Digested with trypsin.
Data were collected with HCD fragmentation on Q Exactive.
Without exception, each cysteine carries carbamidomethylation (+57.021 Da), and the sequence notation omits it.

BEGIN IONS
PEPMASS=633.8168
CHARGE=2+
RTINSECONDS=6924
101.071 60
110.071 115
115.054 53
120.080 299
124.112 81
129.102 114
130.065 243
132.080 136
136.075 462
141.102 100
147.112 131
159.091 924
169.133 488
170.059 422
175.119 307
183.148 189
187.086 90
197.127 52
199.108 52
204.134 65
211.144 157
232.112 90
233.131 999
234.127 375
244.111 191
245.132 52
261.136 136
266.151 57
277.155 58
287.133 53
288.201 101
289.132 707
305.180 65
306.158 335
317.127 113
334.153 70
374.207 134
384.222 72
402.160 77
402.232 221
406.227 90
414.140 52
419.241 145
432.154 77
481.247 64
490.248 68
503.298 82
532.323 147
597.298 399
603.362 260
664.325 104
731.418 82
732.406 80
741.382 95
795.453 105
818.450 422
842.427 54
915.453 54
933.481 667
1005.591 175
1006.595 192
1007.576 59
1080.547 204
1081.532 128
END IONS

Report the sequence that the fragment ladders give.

The precursor sits at m/z 633.8168 with charge 2+, so the neutral mass is 1265.619 Da.

y series, reading in from the C-terminus, initial value water plus a proton (19.018):
y1 175.119: +156.101 = R
y2 288.201: +113.082 = L/I
y3 419.241: +131.040 = M
y4 532.323: +113.082 = L/I
y5 603.362: +71.039 = A
y6 731.418: +128.056 = Q
y7 818.450: +87.032 = S
y8 933.481: +115.031 = D
y9 1080.547: +147.066 = F
Last y ion to whole peptide (MH+): 186.08 = W

Matched to WFDSQALMLR, 1265.623 Da calc. Note that the steps do not separate L from I.

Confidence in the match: confident
Fragment matches: {"175.119": "y1", "288.201": "y2", "419.241": "y3", "532.323": "y4", "603.362": "y5", "731.418": "y6", "818.450": "y7", "933.481": "y8", "1080.547": "y9", "334.153": "b2", "306.158": "a2", "287.133": "SQA internal", "402.160": "DSQA internal", "101.071": "imm(Q)", "120.080": "imm(F)", "159.091": "imm(W)"}